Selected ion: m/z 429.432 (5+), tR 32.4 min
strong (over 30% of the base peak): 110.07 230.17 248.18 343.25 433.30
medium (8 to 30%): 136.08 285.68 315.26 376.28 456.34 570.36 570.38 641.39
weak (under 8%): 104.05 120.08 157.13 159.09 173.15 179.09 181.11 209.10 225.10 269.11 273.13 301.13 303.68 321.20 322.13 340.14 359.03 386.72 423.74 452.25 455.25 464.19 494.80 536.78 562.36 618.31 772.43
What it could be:
1. [TMT6plex]-LLNNSHYYHMAHGK[TMT6plex], confident, 99%
Elemental formula: C91[13C]8H149N25[15N]2O24S
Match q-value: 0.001
Source protein: Dihydrolipoyl dehydrogenase, mitochondrial (Dld, O08749)
Protein positions: 91-104
Protein's organism: Mus musculus
Measured neutral mass: 2142.124 Da
Termini: one end was not made by the enzyme
Residues whose order the peaks leave open: N4-H6
Peak assignments: 110.07 [H immonium]; 230.17 [whole tag]; 433.30 [y(2)]; 343.25 [b(1)]; 285.68 [y(3)++]; 376.28 [y(1)]; 315.26 [a(1)]; 136.08 [Y immonium]; 456.34 [b(2)]; 570.36 [y(3)]; 570.38 [b(3)]; 641.39 [y(4)]; 301.13 [int. HY]; 455.25 [y(6)++]; 464.19 [int. HYY]; 772.43 [y(5)]; 225.10 [int. SH]; 104.05 [M immonium]; 273.13 [int. HY-CO]; 269.11 [int. HM]; 536.78 [y(7)++]; 386.72 [y(5)++]; 321.20 [y(4)++]; 618.31 [y(8)++]; 209.10 [int. AH]; 181.11 [int. AH-CO]; 340.14 [int. HMA]

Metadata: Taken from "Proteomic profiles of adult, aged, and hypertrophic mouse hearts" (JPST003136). The specimen is from Mus musculus. The study examines how protein isoform usage in the mouse heart changes with age and with isoproterenol-induced pathological hypertrophy, compared with the fetal gene program. Adult and aged mice of both sexes received saline or isoproterenol by osmotic pump for 7 or 14 days. Left ventricle proteomes were multiplexed with TMT 10-plex. The sample: strain: C57BL/6J; material: heart left ventricle. Peptides were generated by digestion with trypsin. Data were collected with HCD fragmentation on Q Exactive.